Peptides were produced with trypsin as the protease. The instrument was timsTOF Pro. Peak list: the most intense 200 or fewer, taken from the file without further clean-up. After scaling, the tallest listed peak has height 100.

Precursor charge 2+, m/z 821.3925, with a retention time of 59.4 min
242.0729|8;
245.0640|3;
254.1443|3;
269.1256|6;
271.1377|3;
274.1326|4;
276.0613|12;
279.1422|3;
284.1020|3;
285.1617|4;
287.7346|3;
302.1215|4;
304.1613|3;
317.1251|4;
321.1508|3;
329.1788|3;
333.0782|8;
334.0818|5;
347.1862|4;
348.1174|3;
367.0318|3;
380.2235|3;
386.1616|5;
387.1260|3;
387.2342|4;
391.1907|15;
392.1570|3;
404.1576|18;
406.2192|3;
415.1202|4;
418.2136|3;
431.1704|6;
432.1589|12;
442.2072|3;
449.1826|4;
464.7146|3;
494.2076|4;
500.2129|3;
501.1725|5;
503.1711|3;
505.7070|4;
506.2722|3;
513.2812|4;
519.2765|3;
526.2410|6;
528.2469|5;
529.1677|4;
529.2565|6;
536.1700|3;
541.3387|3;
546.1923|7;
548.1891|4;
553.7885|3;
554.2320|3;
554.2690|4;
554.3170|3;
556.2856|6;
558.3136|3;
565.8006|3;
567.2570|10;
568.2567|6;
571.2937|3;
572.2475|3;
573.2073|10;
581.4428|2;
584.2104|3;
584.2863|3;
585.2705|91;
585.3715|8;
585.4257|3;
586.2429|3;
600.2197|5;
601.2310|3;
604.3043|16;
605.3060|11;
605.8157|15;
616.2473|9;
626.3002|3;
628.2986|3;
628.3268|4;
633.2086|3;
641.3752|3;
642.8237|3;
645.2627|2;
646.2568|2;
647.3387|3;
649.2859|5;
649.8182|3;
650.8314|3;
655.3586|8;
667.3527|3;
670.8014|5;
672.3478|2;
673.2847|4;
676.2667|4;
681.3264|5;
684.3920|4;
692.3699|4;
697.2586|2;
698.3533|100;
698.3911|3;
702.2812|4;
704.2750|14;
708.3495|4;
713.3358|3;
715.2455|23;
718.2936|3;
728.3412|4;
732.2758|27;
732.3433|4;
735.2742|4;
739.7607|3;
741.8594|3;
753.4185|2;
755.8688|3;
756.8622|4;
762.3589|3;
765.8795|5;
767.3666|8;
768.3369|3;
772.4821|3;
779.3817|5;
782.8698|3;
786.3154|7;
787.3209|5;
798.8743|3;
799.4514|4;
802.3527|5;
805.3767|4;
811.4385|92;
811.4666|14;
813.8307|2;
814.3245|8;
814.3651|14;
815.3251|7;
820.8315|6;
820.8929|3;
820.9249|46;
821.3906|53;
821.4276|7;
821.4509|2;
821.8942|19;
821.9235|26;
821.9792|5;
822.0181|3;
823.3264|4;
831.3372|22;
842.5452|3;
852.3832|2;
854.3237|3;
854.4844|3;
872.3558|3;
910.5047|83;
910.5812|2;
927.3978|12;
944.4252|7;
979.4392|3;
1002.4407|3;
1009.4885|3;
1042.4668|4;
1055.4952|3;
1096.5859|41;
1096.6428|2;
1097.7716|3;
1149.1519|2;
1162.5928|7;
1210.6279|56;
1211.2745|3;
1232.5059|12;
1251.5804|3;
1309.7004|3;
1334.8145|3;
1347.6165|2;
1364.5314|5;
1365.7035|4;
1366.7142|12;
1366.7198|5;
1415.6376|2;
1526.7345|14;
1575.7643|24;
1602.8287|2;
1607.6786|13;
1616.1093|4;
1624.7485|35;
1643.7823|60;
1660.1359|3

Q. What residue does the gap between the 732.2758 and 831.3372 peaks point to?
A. Between the peaks lies a gap of 99.0614, matching valine (V), for which the residue mass is 99.0684.

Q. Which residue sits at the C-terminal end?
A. Arginine, written R.

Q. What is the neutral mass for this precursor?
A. The value is 1640.770 Da, the product of (m/z − 1.00728) and 2.

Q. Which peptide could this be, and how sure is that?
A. DC[Carbamidomethyl]GVNWVILGHSER
Estimated confidence: 0.99

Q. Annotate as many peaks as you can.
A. 271.14 [int GVN], 276.06 [b(2)+], 304.16 [y(2)+], 317.13 [int C[Carbamidomethyl]GV], 333.08 [b(3)+], 391.19 [y(3)+], 404.16 [a(4)+], 406.22 [y(7)++], 431.17 [int C[Carbamidomethyl]GVN], 432.16 [b(4)+], 513.28 [int NWVI], 528.25 [y(4)+], 529.17 [b(5)-NH3+], 546.19 [b(5)+], 567.26 [y(5)-H2O+], 568.26 [y(5)-H2O+ 13C], 585.27 [y(5)+], 605.82 [y(10)++], 626.30 [b(11)++], 655.36 [y(11)++], 681.33 [y(6)-NH3+], 698.35 [y(6)+], 704.28 [a(6)+], 715.25 [b(6)-NH3+], 732.28 [b(6)+], 811.44 [y(7)+], 814.32 [b(7)-NH3+], 815.33 [b(7)-NH3+ 13C], 821.39 [precursor++], 821.89 [precursor++ 13C], 831.34 [b(7)+], 910.50 [y(8)+], 927.40 [b(8)-NH3+], 944.43 [b(8)+], 1096.59 [y(9)+], 1210.63 [y(10)+], 1251.58 [b(11)+], 1309.70 [y(11)+], 1366.72 [y(12)+], 1526.73 [y(13)+]

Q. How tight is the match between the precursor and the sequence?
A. Theory gives m/z 821.3937; the error is then -1.5 ppm.

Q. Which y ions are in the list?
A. y2, y3, y4, y5, y6, y7, y8, y9, y10, y11, y12 and y13.

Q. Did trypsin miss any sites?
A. It has none.

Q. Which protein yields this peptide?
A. Triosephosphate isomerase (LOC113059957, A0A6P6LIN3, Carassius auratus), residues 85 to 98; number of other genes with the same peptide: 1.